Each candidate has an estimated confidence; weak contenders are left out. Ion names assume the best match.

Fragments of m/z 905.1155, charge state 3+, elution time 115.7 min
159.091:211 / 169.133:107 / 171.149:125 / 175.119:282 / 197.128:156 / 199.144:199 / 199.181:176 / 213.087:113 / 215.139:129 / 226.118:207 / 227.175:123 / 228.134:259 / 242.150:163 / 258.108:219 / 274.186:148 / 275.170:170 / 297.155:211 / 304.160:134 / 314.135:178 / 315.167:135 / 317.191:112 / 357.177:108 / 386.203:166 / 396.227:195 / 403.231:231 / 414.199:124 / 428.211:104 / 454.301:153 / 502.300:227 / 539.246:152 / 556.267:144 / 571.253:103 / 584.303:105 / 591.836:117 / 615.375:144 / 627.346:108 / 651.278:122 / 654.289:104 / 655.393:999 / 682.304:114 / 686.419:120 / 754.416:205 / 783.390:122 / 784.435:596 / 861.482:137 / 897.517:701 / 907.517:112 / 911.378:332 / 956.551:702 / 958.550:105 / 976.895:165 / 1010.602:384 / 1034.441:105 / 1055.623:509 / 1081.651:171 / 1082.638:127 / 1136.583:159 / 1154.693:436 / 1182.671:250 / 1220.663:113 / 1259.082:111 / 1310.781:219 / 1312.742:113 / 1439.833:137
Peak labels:
175.119	y1
317.191	y3
655.393	y6
784.435	y7
897.517	y8
1010.602	y9
1081.651	y10
1182.671	y11
591.836	y11 2+
315.167	b4
297.155	b4-H2O
396.227	b5-H2O
783.390	b8-H2O
571.253	int. PGWTE
159.091	imm(W)
Proposed sequence: GGVTVNC(cam)IC(cam)PGWTETAILEPQIAAR
Match confidence: 90%
Molecular formula: C117H189N33O37S2; Monoisotopic mass: 2712.3364 Da; Precursor mass error: -4.3 ppm; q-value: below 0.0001; Source protein: 3-hydroxybutyrate dehydrogenase, putative (SPO1015, Q5LUN8); Residues: 183-207; Organism: Ruegeria pomeroyi; Neutral mass: 2712.325 Da; Order taken from the database: G1-T4, V5-E14, P20-I22
Likely also present: AAVQEGVVVGGGVALVQAGK, charge 2, m/z 905.01; its peaks: b3 242.150, y3 275.170, y4 403.231, y5 502.300, y7 686.419, b8 754.416, y11 956.551, y12 1055.623, y13 1154.693, y15 1310.781, y16 1439.833

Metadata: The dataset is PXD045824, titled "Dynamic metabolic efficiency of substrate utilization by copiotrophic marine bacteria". Organisms in this study: Alteromonas macleodii and Ruegeria pomeroyi DSS-3. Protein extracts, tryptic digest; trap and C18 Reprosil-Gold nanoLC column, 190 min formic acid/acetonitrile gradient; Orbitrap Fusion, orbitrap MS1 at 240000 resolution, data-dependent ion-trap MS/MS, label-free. Sample conditions: strain: DSS-3; material: cells; medium: glucose + acetate. The proteins were cleaved with trypsin. Instrument of acquisition: Orbitrap Fusion.